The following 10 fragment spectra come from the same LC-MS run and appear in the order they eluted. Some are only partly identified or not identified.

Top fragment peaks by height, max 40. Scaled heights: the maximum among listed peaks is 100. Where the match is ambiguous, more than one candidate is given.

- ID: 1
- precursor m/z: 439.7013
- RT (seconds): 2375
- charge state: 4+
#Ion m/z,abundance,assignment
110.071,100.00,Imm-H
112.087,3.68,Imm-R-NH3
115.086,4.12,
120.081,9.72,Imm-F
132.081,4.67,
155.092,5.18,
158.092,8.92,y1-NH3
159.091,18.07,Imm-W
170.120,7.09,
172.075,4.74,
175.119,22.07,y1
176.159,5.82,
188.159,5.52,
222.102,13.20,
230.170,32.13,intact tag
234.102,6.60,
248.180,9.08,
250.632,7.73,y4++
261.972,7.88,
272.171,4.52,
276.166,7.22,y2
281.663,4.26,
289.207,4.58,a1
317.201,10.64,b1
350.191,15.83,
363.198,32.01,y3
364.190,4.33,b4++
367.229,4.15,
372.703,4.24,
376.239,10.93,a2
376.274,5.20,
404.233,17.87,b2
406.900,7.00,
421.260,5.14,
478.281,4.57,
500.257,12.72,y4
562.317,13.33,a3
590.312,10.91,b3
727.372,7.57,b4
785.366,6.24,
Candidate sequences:
1. [+229.1629]-SSWHQS[+79.9663]SFHSTR [50%]
2. [+229.1629]-SSWHQSS[+79.9663]FHSTR [45%]
Protein match: Plakophilin-2 (PKP2, Q99959)
Position in protein: 288-299

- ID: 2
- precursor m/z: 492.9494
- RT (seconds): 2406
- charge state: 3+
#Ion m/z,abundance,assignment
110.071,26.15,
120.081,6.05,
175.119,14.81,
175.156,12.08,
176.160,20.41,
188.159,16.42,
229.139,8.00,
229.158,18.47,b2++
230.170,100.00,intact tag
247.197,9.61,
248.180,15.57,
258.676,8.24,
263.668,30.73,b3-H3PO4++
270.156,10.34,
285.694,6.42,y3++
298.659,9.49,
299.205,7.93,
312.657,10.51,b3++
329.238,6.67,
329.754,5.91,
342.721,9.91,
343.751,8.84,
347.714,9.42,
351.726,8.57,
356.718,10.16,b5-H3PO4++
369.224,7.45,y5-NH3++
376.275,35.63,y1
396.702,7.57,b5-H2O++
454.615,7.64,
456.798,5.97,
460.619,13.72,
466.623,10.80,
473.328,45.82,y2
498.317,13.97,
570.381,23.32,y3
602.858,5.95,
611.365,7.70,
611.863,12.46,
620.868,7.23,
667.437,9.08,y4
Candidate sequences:
1. [+229.1629]-ARS[+79.9663]VSPPPK[+229.1629] [90%]
2. [+229.1629]-ARSVS[+79.9663]PPPK[+229.1629] [10%]
Formula: C57[13C]8H112N15[15N]2O19P
Bonds covered: 6 of 8
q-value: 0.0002
Protein match: Serine/arginine-rich splicing factor 6 (SRSF6, Q13247)
Position in protein: 312-320
Residues the ladder does not order: A1-R2, V4-S5

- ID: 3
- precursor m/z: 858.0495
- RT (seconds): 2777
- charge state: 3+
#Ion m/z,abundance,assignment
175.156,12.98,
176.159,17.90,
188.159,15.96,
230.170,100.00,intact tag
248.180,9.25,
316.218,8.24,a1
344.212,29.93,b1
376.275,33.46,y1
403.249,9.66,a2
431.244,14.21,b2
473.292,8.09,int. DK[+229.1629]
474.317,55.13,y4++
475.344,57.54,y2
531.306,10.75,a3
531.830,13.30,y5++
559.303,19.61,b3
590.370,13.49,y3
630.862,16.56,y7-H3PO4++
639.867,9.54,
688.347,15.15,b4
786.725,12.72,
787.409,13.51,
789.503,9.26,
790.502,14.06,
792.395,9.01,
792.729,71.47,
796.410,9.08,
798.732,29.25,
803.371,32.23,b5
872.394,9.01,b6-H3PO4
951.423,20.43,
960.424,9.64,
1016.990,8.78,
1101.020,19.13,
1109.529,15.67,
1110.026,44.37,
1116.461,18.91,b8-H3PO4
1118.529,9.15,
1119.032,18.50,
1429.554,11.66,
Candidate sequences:
1. [+229.1629]-NSQEDS[+79.9663]EDS[+79.9663]EDK[+229.1629]DVK[+229.1629] [99%]
Formula: C90[13C]12H167N22[15N]3O47P2
Bonds covered: 10 of 14
Protein match: Nuclear ubiquitous casein and cyclin-dependent kinase substrate 1 (NUCKS1, Q9H1E3)
Position in protein: 53-67
Residues the ladder does not order: S6-E10

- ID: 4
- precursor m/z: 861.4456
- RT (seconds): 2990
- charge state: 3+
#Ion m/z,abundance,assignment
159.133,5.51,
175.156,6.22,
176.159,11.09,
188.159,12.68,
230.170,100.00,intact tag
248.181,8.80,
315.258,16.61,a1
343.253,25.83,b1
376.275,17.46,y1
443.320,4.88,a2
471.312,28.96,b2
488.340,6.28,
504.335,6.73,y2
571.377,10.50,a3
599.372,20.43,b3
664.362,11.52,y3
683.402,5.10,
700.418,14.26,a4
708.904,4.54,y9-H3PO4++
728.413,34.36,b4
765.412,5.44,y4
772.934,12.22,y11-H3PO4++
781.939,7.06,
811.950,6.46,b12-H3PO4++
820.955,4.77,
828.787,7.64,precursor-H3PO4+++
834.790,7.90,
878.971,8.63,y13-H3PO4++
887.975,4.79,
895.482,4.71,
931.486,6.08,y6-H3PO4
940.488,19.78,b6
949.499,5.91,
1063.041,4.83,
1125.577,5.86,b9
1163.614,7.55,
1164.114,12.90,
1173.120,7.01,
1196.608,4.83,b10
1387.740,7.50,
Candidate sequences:
1. [+229.1629]-LQQEPDGAGAK[+229.1629]S[+79.9663]PTC[+57.0215]QK[+229.1629] [95%]
Formula: C98[13C]12H184N26[15N]3O37PS
Bonds covered: 11 of 16
Protein match: Diacylglycerol kinase zeta (DGKZ, Q13574)
Position in protein: 694-710
Residues the ladder does not order: P5-D6, G7-G9, K11-P13

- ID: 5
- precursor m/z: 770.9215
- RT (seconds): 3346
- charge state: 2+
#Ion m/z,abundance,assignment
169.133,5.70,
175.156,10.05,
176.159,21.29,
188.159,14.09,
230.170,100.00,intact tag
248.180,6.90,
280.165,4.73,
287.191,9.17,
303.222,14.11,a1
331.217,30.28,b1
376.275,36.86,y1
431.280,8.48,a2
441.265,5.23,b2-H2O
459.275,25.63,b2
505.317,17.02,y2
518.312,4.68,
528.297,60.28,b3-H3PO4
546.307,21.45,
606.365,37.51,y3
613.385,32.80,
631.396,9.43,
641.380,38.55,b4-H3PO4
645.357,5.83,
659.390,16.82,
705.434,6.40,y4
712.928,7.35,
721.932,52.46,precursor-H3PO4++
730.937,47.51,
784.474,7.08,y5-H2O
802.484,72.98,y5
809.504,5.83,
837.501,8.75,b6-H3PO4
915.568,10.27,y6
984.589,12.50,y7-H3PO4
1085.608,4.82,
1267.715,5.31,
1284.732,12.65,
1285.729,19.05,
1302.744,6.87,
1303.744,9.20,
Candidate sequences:
1. [+229.1629]-TQS[+79.9663]LPVTEK[+229.1629] [99%]
Formula: C59[13C]8H116N13[15N]2O23P
Bonds covered: 8 of 8
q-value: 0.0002
Protein match: Anillin (ANLN, Q9NQW6)
Position in protein: 483-491
Residues the ladder does not order: none

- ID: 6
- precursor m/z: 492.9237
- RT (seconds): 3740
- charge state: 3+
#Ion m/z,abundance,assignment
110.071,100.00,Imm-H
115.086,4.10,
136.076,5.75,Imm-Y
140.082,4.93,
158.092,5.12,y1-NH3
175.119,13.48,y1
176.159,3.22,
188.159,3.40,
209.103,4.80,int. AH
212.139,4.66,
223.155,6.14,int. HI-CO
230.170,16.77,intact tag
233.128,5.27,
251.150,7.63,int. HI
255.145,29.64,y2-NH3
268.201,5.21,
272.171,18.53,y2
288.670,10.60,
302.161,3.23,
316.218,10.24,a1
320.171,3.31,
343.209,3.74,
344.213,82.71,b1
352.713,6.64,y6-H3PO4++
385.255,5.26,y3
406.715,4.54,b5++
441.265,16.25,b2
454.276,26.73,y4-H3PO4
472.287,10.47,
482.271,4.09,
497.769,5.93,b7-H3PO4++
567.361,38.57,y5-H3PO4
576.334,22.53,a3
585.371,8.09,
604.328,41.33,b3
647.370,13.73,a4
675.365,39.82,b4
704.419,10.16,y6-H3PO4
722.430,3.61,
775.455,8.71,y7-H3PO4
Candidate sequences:
1. [+229.1629]-NPYAHIS[+79.9663]IPR [99%]
Formula: C61[13C]4H103N17[15N]O19P
Bonds covered: 8 of 9
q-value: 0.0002
Protein match: Cysteine-rich tail protein 1 (CYSRT1, A8MQ03)
Position in protein: 10-19
Residues the ladder does not order: I6-S7

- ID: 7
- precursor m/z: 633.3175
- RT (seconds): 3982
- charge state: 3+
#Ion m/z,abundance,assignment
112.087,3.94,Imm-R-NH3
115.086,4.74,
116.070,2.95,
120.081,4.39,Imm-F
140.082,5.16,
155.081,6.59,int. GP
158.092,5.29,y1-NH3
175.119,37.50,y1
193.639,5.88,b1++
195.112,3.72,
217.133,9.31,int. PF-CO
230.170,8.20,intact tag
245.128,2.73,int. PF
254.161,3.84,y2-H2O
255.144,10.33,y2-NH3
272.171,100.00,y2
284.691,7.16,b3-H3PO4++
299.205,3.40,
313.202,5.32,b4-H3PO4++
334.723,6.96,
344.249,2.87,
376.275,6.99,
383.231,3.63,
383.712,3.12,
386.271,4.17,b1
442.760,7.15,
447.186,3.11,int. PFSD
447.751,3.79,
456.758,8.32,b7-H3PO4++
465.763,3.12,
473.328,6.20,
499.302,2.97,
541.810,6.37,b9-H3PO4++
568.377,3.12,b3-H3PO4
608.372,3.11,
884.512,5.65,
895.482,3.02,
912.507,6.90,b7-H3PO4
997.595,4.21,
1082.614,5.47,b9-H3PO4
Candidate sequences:
1. [+229.1629]-RIS[+79.9663]GASELGPFSDPR [98%]
Formula: C76[13C]4H130N22[15N]O28P
Bonds covered: 3 of 14
Protein match: Isoform 3 of Runt-related transcription factor 2 (RUNX2, Q13950-3)
Position in protein: 338-352
Residues the ladder does not order: I2-D13

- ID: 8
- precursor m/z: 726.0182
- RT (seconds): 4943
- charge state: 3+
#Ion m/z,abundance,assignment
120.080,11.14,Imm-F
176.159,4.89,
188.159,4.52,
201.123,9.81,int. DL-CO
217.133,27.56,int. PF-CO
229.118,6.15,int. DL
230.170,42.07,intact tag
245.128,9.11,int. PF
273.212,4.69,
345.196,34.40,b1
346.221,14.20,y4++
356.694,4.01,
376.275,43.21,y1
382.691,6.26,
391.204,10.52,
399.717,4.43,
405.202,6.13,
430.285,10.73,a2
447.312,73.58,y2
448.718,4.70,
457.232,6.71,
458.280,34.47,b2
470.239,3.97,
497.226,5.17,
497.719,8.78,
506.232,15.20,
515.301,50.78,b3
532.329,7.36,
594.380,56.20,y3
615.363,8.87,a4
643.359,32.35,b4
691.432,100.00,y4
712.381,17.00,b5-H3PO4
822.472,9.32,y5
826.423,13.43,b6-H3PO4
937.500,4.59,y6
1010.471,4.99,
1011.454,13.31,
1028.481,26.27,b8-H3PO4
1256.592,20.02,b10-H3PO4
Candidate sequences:
1. [+229.1629]-DLGQS[+79.9663]NSDLDMPFAK[+229.1629] [95%]
Formula: C85[13C]8H149N20[15N]2O33PS
Bonds covered: 10 of 14
Protein match: Liprin-beta-1 (PPFIBP1, Q86W92)
Position in protein: 632-646
Residues the ladder does not order: S5-L9

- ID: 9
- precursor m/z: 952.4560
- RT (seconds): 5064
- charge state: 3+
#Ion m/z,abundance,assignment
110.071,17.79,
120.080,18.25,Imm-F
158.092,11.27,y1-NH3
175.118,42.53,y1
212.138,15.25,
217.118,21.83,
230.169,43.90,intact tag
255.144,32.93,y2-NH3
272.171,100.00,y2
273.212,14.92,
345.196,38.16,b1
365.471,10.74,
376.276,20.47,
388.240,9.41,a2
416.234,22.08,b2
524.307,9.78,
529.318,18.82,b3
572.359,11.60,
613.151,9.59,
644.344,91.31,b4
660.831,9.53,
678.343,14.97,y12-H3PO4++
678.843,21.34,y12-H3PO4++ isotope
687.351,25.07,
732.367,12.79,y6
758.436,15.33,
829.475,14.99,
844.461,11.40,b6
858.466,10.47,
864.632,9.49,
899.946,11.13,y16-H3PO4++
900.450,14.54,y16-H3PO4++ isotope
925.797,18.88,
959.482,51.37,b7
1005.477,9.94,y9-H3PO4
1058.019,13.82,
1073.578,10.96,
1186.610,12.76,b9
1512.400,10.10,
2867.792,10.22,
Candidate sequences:
1. [+229.1629]-DALDLSDINSEPPRGS[+79.9663]FPSFEPR [70%]
2. [+229.1629]-DALDLSDINS[+79.9663]EPPRGSFPSFEPR [25%]
Protein match: Membrane-associated tyrosine- and threonine-specific cdc2-inhibitory kinase (PKMYT1, Q99640)
Position in protein: 464-486

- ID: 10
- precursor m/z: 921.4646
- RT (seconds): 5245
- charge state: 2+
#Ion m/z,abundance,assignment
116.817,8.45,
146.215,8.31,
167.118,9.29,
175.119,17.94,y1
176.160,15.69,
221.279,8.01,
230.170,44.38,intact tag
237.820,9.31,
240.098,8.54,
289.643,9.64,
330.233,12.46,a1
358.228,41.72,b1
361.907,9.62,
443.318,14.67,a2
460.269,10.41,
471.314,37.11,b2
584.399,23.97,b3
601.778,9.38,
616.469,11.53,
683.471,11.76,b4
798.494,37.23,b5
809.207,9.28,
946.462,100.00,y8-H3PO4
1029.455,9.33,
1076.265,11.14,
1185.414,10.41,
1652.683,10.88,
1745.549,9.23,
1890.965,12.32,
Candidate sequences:
1. [+229.1629]-QIIVDPLS[+79.9663]FSEER [50%]
2. [+229.1629]-QIIVDPLSFS[+79.9663]EER [45%]
Protein match: Catenin alpha-1 (CTNNA1, P35221)
Position in protein: 288-300

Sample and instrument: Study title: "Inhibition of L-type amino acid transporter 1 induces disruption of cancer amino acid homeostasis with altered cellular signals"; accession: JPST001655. Origin (species): Homo sapiens. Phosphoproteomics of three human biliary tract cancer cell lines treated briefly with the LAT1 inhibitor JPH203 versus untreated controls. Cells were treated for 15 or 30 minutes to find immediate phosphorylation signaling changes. Tryptic phosphopeptides enriched by Fe(III)-IMAC, TMT 10-plex labeled, mixed, high pH C18 fractionated; nano LC-MS/MS on Q Exactive, MS2-based TMT quantitation. Sample conditions: material: biliary tract cancer cells; strain: KKU-213; time: 30 min; extract: Fe(III)-IMAC phosphopeptide enrichment. Digestion was done with trypsin. Instrument used: Q Exactive.